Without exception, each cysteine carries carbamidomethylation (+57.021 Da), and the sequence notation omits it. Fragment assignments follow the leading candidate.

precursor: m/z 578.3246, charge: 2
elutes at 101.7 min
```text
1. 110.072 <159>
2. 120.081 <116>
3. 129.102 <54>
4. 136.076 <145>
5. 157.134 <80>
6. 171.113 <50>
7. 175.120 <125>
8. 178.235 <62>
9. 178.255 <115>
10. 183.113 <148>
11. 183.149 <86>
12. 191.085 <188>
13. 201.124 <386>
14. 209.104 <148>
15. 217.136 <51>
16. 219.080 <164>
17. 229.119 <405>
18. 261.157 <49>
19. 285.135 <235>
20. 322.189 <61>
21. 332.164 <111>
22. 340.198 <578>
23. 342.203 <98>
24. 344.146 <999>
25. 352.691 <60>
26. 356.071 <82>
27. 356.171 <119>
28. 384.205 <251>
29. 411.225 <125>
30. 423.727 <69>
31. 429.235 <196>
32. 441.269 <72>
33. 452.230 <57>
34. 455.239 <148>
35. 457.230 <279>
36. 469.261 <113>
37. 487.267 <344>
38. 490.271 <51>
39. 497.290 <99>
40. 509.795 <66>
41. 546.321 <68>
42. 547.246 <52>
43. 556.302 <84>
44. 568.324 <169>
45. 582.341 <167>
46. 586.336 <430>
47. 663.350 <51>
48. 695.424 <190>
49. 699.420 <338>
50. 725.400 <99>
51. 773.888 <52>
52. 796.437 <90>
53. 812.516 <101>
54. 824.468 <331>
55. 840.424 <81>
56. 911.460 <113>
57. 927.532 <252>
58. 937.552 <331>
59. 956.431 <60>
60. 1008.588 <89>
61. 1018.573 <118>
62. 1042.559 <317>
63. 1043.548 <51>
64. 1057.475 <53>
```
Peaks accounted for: y3 = 340.198; y4 = 487.267; y5 = 586.336; y6 = 699.420; y8 = 927.532; y9 = 1042.559; b2 = 229.119; b3 = 344.146; b4 = 457.230; y3-H2O = 322.189; a2 = 201.124; a4 = 429.235; int HA = 209.104; int FH = 285.135; int DLI = 342.203; int FHA = 356.171; int VFH = 384.205; int DLIV = 441.269; int VFHA = 455.239; int IVFH = 497.290; immonium H = 110.072; immonium F = 120.081
Top hit: IDDLIVFHAL
P(correct): 0.99
Chemical formula: C55H86N12O15; Backbone bonds with an ion: 7 of 9; Precursor neutral mass: 1154.635 Da

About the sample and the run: Biological source: Moorella thermoacetica ATCC 39073. Recorded for this sample: strain: ATCC 39073. Protease: trypsin. Acquisition details: instrument Orbitrap Fusion Lumos, fragmentation HCD.